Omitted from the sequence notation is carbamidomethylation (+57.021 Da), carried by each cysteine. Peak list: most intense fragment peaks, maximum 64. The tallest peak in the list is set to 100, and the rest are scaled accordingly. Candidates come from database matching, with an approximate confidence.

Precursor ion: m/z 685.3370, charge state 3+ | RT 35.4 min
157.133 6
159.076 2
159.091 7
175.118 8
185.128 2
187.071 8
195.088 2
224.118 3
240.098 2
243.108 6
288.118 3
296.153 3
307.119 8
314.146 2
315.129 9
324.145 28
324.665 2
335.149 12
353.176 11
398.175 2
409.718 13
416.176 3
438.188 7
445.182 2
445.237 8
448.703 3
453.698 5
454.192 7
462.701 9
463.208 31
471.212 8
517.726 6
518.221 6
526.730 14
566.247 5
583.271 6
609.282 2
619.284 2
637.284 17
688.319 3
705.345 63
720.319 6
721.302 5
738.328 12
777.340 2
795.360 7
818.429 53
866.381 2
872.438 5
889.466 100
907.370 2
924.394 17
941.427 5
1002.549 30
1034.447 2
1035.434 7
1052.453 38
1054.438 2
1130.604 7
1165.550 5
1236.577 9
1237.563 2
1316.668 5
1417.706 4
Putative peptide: WHNQATGEQIAIK[GG]QCR - secure
Modified residues: a diglycine remnant of ubiquitin on K13 | Chemical formula: C86H136N30O27S | Error: -1.0 ppm | Matched intensity: 92% | Cleavages seen: 14 of 15 | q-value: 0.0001 | Species: Mus musculus | Order taken from the database: W1-H2
Assignments:
157.133 6 int. IA-CO
159.076 2 int. TG
159.091 7 imm(W)
175.118 8 y1
185.128 2 int. IA
187.071 8 int. GE
195.088 2 none
224.118 3 none
240.098 2 none
243.108 6 int. NQ
288.118 3 int. TGE
296.153 3 a2
307.119 8 none
314.146 2 int. NQA
315.129 9 int. GEQ
324.145 28 b2
324.665 2 none
335.149 12 y2
353.176 11 y4++
398.175 2 b7++
409.718 13 y5++
416.176 3 int. TGEQ
438.188 7 b3
445.182 2 none
445.237 8 y6++
448.703 3 none
453.698 5 b8-H2O++
454.192 7 b8-NH3++
462.701 9 b8++
463.208 31 y3
471.212 8 none
517.726 6 b9-H2O++
518.221 6 b9-NH3++
526.730 14 b9++
566.247 5 b4
583.271 6 b10++
609.282 2 none
619.284 2 none
637.284 17 b5
688.319 3 y4-NH3
705.345 63 y4
720.319 6 b6-H2O
721.302 5 b6-NH3
738.328 12 b6
777.340 2 b7-H2O
795.360 7 b7
818.429 53 y5
866.381 2 none
872.438 5 y6-NH3
889.466 100 y6
907.370 2 b8-NH3
924.394 17 b8
941.427 5 none
1002.549 30 y7
1034.447 2 b9-H2O
1035.434 7 b9-NH3
1052.453 38 b9
1054.438 2 none
1130.604 7 y8
1165.550 5 none
1236.577 9 b11
1237.563 2 none
1316.668 5 y10
1417.706 4 none

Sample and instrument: The sample analysed here came from Mus musculus. The study profiles protein ubiquitination in mouse macrophages polarized by different stimuli. Macrophages treated with PBS (control), LPS (pro-inflammatory) or IL-4 (alternative stimulation) were subjected to ubiquitin-remnant (K-ε-GG) peptide enrichment and label-free LC-MS/MS, one run per condition. Conditions of this sample: material: macrophages; treatment: interleukin-4; extract: K-ε-GG ubiquitin remnant peptide enrichment. The proteins had been digested by trypsin. MS2 spectra: HCD, acquired on Q Exactive.